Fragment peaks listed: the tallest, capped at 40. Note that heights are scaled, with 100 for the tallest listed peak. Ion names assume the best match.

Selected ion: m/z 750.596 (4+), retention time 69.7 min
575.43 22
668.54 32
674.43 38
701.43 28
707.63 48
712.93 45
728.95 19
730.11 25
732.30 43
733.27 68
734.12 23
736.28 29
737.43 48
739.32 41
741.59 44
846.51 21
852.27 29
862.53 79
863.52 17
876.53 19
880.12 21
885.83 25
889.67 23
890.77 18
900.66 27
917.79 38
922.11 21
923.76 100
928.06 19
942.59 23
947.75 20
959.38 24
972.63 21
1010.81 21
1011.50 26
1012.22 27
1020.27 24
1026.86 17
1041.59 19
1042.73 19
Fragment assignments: 575.43 (y5), 862.53 (y8 +DGD), 1041.59 (y20^2+), 889.67 (b17^2+), 1020.27 (b20^2+ +SSS), 885.83 (b26^3+ or y25^3+), 863.52 (y8 M+1)
Peptide candidates: {"AESGDVPVYHHTGAVEQSSSVDGDETLGR": "fairly confident"}
Mods: none
Elemental formula: C124H191N37O50
Calculated monoisotopic mass: 2998.3541 Da
Explained intensity: 17%
Protein: PTS system, fructose-specific IIC component (SAMN02745229_00588, A0A1M5TQ28)
Protein positions: 264-292
Protein's organism: Butyrivibrio fibrisolvens
Observed mass: 2998.355 Da

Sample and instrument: Peptides were produced with trypsin as the protease. MS2 fragmentation method: CID. Fragment masses are of low resolution, good to about 0.5 m/z.